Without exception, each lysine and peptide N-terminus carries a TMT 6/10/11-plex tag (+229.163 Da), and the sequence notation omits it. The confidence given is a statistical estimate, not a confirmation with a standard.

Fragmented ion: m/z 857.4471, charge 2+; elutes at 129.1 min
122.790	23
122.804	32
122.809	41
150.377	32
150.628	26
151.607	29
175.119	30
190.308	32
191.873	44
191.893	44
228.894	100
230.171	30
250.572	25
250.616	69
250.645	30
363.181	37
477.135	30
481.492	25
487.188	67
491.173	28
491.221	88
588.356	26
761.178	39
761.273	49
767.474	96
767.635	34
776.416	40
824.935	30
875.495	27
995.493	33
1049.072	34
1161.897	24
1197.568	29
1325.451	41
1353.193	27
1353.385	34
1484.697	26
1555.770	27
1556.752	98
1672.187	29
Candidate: SSLAMGVLYAEGMR
Chance of being right: 90%
Elemental formula: C71[13C]4H125N18[15N]O22S2
Calculated mass: 1712.8793 Da
Matched intensity: 16%
Bond coverage: 7 of 13
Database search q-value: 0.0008
Precursor neutral mass: 1712.880 Da
Order taken from the database: S1-L3, L8-E11, G12-M13
Explained peaks:
| m/z | ion |
|---|---|
| 175.119 | y1 |
| 230.171 | intact tag |
| 363.181 | y3 |
| 588.356 | b4 |
| 776.416 | b6 |
| 875.495 | b7 |
| 995.493 | y9 |
| 1197.568 | y11 |

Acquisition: The biological source of the sample is Lacticaseibacillus rhamnosus. Sample conditions: strain: BS-Pro-8 (KCTC 15876BP); material: bacterial vesicles (extracellular vesicles and cell-derived vesicles, pooled); method: TMT 6-plex, nano-LC C18, Orbitrap Exploris 480; tmt channels: extracellular vesicles and cell-derived vesicles. Proteins were proteolysed with trypsin. Spectra were acquired by HCD fragmentation.